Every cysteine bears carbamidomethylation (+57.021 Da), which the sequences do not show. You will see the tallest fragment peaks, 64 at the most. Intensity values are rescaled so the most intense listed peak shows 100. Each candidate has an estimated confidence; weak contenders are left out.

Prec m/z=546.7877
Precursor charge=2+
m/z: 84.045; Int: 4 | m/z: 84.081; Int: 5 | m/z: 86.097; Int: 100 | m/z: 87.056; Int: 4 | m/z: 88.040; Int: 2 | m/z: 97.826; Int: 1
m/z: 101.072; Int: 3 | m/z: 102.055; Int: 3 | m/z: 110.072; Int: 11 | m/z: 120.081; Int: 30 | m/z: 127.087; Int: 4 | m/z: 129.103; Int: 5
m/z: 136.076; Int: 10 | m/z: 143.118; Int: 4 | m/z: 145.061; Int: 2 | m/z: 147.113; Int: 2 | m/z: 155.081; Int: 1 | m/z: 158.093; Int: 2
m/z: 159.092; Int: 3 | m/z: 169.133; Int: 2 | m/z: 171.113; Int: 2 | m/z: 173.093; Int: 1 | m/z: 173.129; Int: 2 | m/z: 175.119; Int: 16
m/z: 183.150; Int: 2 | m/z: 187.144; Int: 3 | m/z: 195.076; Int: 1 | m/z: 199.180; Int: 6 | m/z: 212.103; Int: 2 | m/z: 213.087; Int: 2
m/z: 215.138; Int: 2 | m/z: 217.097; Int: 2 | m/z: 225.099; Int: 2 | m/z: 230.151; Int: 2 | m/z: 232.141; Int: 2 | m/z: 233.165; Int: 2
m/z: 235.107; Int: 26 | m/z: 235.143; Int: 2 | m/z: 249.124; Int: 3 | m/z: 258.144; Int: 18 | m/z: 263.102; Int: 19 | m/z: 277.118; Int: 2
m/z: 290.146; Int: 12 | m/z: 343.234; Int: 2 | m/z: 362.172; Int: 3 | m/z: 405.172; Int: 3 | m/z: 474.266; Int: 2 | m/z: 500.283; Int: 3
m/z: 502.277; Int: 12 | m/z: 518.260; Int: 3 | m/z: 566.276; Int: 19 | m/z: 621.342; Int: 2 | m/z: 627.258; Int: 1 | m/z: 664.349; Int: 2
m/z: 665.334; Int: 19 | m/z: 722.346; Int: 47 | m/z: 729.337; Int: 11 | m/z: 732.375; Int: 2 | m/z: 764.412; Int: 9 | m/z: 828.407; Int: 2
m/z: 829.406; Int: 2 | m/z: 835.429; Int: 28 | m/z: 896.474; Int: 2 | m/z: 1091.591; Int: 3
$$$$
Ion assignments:
mz,ion
175.119,y1 +R
290.146,y2 +D
405.172,y3 +D
518.260,y4 +I
722.346,y6 +GF
835.429,y7 +I
145.061,b2 +SG
258.144,b3 +I
158.093,y1-NH3
230.151,a3
143.118,internal-GI-CO
171.113,internal-GI
86.097,imm L/I
88.040,imm D
120.081,imm F
Proposed sequence: SGIIGFIDDR
Reliability: secure
Runners-up: nothing close
Modified residues: none
Elemental formula: C48H77N13O16
Monoisotopic mass: 1091.5611 Da
Explained intensity: 53%
Cleavages seen: 7 of 9
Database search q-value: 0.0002
Measured neutral mass: 1091.561 Da
Residues whose order the peaks leave open: S1-G2, G5-F6

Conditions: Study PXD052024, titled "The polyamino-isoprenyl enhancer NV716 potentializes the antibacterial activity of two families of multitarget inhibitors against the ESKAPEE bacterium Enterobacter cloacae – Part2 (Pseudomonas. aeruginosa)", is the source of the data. Sample source (organism): Pseudomonas aeruginosa BWHPSA046. Enzyme used for proteolysis: trypsin. Which instrument? Q Exactive Plus. Fragments with a clear isotope pattern were recalculated as singly charged ions.